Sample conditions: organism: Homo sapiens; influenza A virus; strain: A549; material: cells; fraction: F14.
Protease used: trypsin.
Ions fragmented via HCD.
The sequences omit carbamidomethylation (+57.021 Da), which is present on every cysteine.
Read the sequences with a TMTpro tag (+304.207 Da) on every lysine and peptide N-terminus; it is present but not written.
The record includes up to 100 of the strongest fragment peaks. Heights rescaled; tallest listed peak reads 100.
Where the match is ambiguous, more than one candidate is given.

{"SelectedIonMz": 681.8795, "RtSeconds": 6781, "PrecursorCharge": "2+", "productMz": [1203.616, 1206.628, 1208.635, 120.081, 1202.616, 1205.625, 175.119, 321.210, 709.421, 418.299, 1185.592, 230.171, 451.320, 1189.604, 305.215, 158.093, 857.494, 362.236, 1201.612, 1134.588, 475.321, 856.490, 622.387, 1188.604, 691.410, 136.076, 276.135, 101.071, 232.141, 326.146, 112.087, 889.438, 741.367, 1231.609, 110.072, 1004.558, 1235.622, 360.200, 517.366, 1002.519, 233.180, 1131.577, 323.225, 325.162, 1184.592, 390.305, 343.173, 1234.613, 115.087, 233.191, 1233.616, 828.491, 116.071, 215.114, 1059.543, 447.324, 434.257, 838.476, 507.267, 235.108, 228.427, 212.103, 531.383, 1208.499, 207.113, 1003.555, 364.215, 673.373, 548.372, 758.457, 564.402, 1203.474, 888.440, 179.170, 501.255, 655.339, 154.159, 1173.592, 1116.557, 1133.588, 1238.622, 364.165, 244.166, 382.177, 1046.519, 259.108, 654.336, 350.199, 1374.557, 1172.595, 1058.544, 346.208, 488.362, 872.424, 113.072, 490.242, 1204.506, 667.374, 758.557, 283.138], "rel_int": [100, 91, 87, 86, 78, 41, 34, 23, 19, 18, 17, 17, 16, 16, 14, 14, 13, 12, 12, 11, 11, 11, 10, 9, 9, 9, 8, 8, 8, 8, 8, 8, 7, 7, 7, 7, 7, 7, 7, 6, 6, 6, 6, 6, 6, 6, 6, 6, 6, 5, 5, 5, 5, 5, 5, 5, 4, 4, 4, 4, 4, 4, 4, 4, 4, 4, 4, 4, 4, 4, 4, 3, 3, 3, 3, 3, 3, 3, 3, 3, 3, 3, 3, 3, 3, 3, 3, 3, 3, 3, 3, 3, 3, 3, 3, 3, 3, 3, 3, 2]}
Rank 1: GLFSFFQGR 99%
Calculated monoisotopic mass: 1361.7417 Da
Error: +2.0 ppm
Protein: MAU2 chromatid cohesion factor homolog (MAU2, Q9Y6X3)
Location: 466-474
Precursor neutral mass: 1361.744 Da
Fragment ions: 175.119 y1; 232.141 y2; 360.200 y3; 507.267 y4; 654.336 y5; 741.367 y6; 888.440 y7; 362.236 b1; 475.321 b2; 622.387 b3; 709.421 b4; 856.490 b5; 1003.555 b6; 158.093 y1-17; 215.114 y2-17; 343.173 y3-17; 490.242 y4-17; 691.410 b4-18; 838.476 b5-18; 447.324 a2; 828.491 a5; 364.165 internal FSF-18; 382.177 internal FSF; 101.071 immonium Q; 112.087 immonium R-17; 120.081 immonium F; 305.215 intact tag